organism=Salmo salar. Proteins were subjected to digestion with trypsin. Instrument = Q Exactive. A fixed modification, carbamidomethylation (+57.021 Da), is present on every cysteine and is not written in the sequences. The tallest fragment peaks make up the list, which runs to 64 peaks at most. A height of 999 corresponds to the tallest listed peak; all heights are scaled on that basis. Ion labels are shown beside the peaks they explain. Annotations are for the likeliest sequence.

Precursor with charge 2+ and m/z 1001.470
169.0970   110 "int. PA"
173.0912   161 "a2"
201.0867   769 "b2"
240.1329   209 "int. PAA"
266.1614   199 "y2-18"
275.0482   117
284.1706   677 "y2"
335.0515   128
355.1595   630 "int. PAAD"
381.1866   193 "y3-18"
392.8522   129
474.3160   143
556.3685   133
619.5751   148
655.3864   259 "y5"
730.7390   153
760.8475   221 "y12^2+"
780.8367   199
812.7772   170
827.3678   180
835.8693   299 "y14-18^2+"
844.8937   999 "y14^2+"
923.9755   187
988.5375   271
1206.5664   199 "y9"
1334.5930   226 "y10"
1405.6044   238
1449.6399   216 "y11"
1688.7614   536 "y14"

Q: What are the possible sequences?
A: AELPAADQCEDFKKDHK
Estimated probability: 99%

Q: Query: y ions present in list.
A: y2, y5, y9, y10, y11, y12 and y14.